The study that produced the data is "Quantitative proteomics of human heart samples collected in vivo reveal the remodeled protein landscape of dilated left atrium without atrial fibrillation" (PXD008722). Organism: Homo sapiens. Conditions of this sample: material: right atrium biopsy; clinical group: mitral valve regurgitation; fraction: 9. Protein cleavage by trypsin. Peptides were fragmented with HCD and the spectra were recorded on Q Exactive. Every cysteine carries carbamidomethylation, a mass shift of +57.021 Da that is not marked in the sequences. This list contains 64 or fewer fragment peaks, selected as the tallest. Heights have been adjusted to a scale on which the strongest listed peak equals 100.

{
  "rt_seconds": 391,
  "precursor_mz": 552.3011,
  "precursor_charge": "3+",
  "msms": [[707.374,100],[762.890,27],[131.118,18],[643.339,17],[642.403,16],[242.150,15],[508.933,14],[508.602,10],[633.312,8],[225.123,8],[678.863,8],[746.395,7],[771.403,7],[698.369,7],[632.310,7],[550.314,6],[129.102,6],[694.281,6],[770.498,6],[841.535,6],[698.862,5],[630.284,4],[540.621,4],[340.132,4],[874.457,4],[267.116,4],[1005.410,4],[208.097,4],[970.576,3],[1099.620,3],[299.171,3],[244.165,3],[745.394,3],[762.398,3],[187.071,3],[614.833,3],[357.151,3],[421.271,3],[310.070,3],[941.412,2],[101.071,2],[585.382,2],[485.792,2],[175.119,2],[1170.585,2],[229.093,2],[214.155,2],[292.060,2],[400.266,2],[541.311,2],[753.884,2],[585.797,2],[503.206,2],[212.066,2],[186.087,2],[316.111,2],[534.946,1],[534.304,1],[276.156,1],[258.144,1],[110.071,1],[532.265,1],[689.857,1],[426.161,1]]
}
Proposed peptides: {"LQGAGEEEAKGGKRPK": "very high, 99%"}
Modifications: none
Formula: C69H119N23O24
Precursor error: +1.0 ppm
Explained intensity: 63%
Cleavages seen: 12 of 15
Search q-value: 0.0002
Protein match: Ryanodine receptor 2 (RYR2, Q92736)
Species: Homo sapiens
Neutral mass: 1653.881 Da
Assigned peaks:
101.071,imm. Q
129.102,y1-H2O
186.087,internal-QG
187.071,internal-GE
214.155,a2
225.123,b2-NH3
242.150,b2
244.165,y2
299.171,b3
316.111,internal-GEE
400.266,y3
421.271,y8(2+)
485.792,y9(2+)
541.311,y10-H2O(2+)
550.314,y10(2+)
585.382,y5
614.833,y11(2+)
642.403,y6
678.863,y13(2+)
698.369,y14-H2O(2+)
698.862,y14-NH3(2+)
707.374,y14(2+)
762.398,y15-H2O(2+)
762.890,y15-NH3(2+)
770.498,y7
771.403,y15(2+)
841.535,y8
970.576,y9
1099.620,y10